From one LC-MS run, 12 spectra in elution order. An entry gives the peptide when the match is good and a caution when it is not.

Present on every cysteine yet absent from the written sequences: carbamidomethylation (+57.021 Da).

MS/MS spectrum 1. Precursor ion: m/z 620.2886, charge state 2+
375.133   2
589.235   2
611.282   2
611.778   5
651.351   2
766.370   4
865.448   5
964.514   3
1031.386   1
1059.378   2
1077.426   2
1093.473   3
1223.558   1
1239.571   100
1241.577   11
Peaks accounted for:
  651.351 y5
  766.370 y6
  865.448 y7
  964.514 y8
  375.133 b3
  589.235 b5
  1093.473 b9
  611.282 precursor-H2O^2
  611.778 precursor-NH3^2
  1239.571 precursor
Top candidate: CDVVDKNFDK (prob. 0.99)
Formula: C52H82N14O19S
Calculated monoisotopic mass: 1238.5601 Da
Order not fixed by the main ion series: C1-D2, K6-D9

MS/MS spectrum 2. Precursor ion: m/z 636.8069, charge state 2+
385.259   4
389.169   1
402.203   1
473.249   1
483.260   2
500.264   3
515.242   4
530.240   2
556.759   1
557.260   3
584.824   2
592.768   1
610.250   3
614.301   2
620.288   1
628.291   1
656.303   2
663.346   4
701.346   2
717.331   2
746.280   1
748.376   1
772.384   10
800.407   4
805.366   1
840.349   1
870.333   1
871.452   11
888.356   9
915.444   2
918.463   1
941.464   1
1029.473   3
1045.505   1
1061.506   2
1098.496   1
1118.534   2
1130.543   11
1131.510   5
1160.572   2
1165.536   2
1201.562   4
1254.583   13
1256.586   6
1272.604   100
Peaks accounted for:
  385.259 y3
  663.346 y5
  800.407 y6
  1029.473 y8
  515.242 y8^2
  1130.543 y9
  1201.562 y10
  610.250 b6
  888.356 b8
  1098.496 b10
  483.260 y4-NH3
  556.759 y9-H2O^2
  557.260 y9-NH3^2
  592.768 y10-NH3^2
  870.333 b8-H2O
  628.291 precursor-NH3^2
  1272.604 precursor
Top candidate: AATDNHYDPLR (prob. 0.99)
Formula: C54H81N17O19
Calculated monoisotopic mass: 1271.5895 Da
Order not fixed by the main ion series: D4-N5, Y7-D8, P9-L10

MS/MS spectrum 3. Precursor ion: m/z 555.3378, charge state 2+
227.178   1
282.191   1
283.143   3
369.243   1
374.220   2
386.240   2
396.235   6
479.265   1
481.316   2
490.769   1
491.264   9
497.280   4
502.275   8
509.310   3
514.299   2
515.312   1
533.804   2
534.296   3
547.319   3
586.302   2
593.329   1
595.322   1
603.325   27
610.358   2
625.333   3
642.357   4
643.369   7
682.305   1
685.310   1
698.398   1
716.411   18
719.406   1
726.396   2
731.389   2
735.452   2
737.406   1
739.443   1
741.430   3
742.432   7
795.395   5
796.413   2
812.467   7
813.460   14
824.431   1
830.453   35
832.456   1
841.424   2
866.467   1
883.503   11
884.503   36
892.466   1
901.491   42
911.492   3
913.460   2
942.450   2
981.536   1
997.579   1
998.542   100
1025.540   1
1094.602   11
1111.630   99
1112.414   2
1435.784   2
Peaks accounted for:
  386.240 y4
  514.299 y5
  642.357 y6
  741.430 y7
  812.467 y8
  883.503 y9
  227.178 b2
  369.243 b4
  497.280 y5-NH3
  625.333 y6-NH3
  866.467 y9-NH3
Top candidate: IIAAVQQPAAK (prob. 0.90)
Formula: C50H88N14O14
Calculated monoisotopic mass: 1108.6604 Da
Order not fixed by the main ion series: P8-K11
Probable second peptide in the scan: LPANLTQAQR, 2+, precursor 556.32. Ions: y4 502.275, b5 509.310, y5 603.325, b6 610.358, y6 716.411, y7 830.453, y8 901.491, y9 998.542

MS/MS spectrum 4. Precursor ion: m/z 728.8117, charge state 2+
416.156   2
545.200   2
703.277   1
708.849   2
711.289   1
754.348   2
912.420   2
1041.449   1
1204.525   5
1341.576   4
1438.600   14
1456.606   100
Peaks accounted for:
  754.348 y6
  912.420 y8
  1041.449 y9
  1204.525 y10
  1341.576 y11
  416.156 b3
  545.200 b4
  703.277 b6
  1456.606 precursor
Top candidate: DHYEGTPYDMTK (prob. 0.90)
Formula: C63H89N15O23S
Calculated monoisotopic mass: 1455.5976 Da
Order not fixed by the main ion series: G5-T6, P7-K12

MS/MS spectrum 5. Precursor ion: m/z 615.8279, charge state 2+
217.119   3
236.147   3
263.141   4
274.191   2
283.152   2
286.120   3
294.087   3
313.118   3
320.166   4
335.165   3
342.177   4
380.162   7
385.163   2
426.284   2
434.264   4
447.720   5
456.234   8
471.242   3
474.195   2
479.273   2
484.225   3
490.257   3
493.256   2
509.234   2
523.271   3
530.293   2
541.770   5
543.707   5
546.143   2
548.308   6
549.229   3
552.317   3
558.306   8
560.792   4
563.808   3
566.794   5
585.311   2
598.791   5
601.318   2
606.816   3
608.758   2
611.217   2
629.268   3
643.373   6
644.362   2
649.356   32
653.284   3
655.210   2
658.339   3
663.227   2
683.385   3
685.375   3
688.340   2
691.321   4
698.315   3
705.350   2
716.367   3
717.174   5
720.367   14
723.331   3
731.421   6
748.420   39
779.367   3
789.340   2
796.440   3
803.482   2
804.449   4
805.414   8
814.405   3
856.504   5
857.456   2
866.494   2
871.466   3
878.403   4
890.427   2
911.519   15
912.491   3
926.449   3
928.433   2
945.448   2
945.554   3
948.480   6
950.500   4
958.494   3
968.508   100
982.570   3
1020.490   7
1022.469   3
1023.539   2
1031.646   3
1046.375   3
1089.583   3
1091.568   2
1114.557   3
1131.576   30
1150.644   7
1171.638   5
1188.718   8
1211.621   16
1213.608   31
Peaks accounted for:
  434.264 y4
  548.308 y5
  649.356 y6
  748.420 y7
  968.508 y9
  1131.576 y10
  263.141 b2
  320.166 b3
  530.293 y5-H2O
  950.500 y9-H2O
  1114.557 y10-NH3
  606.816 precursor-H2O^2
Top candidate: VYGYVTNTSVK (prob. 0.99)
Formula: C56H87N13O18
Calculated monoisotopic mass: 1229.6292 Da
Order not fixed by the main ion series: T8-K11

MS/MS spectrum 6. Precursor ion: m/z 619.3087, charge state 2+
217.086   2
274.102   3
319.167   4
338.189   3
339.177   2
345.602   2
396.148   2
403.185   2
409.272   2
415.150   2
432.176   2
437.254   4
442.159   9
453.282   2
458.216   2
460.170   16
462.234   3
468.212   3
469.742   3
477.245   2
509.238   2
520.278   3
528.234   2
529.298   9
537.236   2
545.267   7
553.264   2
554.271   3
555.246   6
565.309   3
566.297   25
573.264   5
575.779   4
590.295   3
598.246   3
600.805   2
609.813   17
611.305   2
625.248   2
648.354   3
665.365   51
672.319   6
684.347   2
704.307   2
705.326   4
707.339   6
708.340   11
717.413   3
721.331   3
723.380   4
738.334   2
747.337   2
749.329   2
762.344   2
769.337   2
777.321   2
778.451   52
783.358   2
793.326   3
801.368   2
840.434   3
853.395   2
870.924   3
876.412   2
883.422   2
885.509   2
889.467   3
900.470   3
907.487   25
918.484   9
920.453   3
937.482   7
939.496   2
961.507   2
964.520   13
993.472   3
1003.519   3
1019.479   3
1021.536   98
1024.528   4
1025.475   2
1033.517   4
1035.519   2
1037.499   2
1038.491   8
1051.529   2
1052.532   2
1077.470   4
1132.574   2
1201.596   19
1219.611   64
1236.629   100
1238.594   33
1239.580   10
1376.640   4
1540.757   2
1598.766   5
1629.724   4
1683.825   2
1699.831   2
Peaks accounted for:
  338.189 y2
  437.254 y3
  566.297 y4
  665.365 y5
  778.451 y6
  907.487 y7
  964.520 y8
  1021.536 y9
  217.086 b2
  274.102 b3
  460.170 b5
  672.319 b7
  801.368 b8
  1003.519 y9-H2O
  1132.574 y10-H2O
  442.159 b5-H2O
  555.246 b6-H2O
  783.358 b8-H2O
  432.176 a5
Top candidate: SEGGEIVEVYR (prob. 0.99)
Formula: C53H84N14O20
Calculated monoisotopic mass: 1236.5986 Da
Order not fixed by the main ion series: S1-E2, Y10-R11

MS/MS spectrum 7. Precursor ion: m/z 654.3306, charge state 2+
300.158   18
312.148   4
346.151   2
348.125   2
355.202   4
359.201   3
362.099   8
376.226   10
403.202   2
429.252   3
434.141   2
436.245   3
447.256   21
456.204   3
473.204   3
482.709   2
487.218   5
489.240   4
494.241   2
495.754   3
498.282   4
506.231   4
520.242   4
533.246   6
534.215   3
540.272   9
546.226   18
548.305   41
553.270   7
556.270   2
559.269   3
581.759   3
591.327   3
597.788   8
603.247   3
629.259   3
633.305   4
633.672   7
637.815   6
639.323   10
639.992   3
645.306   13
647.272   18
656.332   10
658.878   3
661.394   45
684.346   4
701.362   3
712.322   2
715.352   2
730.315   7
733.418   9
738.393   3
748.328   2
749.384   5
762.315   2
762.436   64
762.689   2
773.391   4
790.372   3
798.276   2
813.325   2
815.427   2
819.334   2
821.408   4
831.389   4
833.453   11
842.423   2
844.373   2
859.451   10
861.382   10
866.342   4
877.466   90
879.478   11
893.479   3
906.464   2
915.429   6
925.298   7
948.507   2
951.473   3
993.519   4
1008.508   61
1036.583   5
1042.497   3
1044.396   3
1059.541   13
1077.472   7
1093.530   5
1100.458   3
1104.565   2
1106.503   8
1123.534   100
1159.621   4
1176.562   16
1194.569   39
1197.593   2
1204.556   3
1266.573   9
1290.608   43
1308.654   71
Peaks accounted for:
  376.226 y3
  447.256 y4
  548.305 y5
  661.394 y6
  762.436 y7
  877.466 y8
  1008.508 y9
  1123.534 y10
  1194.569 y11
  597.788 y11^2
  300.158 b3
  546.226 b5
  647.272 b6
  429.252 y4-H2O
  859.451 y8-H2O
  495.754 y9-H2O^2
  1106.503 y10-NH3
  553.270 y10-H2O^2
  1176.562 y11-H2O
  629.259 b6-H2O
  348.125 internal MDT
Top candidate: LADMDTLTATQK (prob. 0.99)
Formula: C54H94N14O21S
Calculated monoisotopic mass: 1306.6439 Da
Order not fixed by the main ion series: T10-K12

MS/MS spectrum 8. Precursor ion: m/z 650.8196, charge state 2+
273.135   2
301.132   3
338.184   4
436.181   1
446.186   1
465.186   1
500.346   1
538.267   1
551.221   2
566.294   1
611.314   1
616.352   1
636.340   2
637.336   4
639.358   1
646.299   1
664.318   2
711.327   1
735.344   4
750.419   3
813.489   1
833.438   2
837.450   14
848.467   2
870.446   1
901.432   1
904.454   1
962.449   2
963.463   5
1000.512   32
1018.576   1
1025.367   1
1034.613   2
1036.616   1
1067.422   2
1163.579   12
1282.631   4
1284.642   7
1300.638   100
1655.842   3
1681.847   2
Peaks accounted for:
  338.184 y2
  566.294 y4
  637.336 y5
  750.419 y6
  837.450 y7
  1000.512 y8
  1163.579 y9
  301.132 b2
  551.221 b4
  664.318 b5
  735.344 b6
  963.463 b8
  436.181 y3-NH3
  446.186 b3-H2O
  646.299 b5-H2O
  273.135 a2
  1300.638 precursor
Top candidate: HYYSIAIDYR (prob. 0.99)
Formula: C61H85N15O17
Calculated monoisotopic mass: 1299.6248 Da
Order not fixed by the main ion series: I7-D8, Y9-R10

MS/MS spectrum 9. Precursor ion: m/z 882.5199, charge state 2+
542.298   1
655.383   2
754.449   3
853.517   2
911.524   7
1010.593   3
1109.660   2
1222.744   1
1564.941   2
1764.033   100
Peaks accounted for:
  911.524 y8
  1010.593 y9
  1109.660 y10
  1222.744 y11
  1564.941 y14
  542.298 b5
  655.383 b6
  754.449 b7
  853.517 b8
  1764.033 precursor
Top candidate: AQTQLLVVPPVKDEVK (prob. 0.90)
Formula: C80H138N20O24
Calculated monoisotopic mass: 1763.0193 Da
Order not fixed by the main ion series: A1-Q2, T3-L5, P9-K16

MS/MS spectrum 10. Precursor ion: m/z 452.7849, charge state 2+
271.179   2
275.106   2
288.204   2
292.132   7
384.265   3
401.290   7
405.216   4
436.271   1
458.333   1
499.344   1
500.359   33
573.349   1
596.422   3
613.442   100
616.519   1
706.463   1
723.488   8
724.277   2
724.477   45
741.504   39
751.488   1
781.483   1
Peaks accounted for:
  288.204 y2
  401.290 y3
  500.359 y4
  613.442 y5
  741.504 y6
  292.132 b2
  405.216 b3
  271.179 y2-NH3
  384.265 y3-NH3
  596.422 y5-NH3
  724.477 y6-NH3
  275.106 b2-NH3
Top candidate: YQIVLIR (prob. 0.99)
Formula: C43H73N11O10
Calculated monoisotopic mass: 903.5542 Da
Order not fixed by the main ion series: I6-R7

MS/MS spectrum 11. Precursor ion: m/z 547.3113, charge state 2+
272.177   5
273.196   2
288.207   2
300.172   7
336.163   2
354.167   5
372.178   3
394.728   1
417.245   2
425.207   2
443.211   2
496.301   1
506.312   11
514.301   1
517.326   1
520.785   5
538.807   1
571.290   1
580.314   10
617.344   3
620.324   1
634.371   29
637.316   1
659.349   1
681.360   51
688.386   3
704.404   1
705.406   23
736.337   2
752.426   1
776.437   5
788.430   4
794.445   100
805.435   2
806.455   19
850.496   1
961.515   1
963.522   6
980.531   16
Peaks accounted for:
  288.207 y2
  417.245 y3
  580.314 y4
  681.360 y5
  794.445 y6
  980.531 y7
  300.172 b2
  514.301 b4
  776.437 y6-H2O
  496.301 b4-H2O
  659.349 b5-H2O
  272.177 a2
Top candidate: LWLTYELR (prob. 0.99)
Formula: C53H80N12O13
Calculated monoisotopic mass: 1092.5968 Da
Order not fixed by the main ion series: L7-R8

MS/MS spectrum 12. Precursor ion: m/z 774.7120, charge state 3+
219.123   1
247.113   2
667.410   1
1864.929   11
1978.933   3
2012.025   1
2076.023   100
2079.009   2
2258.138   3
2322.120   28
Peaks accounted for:
  1864.929 y16
  1978.933 y17
  2076.023 y18
  247.113 b2
  2012.025 y18-CH4SO
  2322.120 precursor
Top candidate: M[Oxidation]VPNPTGIAFYHDLIDEM[Oxidation]VK (prob. 0.60); anything else (prob. 0.40)

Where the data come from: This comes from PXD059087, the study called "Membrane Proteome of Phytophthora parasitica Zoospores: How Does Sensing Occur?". Sample species: Phytophthora nicotianae. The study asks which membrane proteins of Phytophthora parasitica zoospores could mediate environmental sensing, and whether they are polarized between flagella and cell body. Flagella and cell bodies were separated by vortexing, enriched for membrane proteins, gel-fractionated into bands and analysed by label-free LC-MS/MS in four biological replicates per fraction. Experimental condition: material: zoospore flagella membrane fraction; time: zoospore stage; medium: V8 liquid medium, then 2% water agar for 7 days, zoospores released in water; extract: membrane-enriched (Mem-PER), SDS-PAGE gel band in-gel tryptic digest. Protein digestion was performed with trypsin. The measurements were made on timsTOF Pro.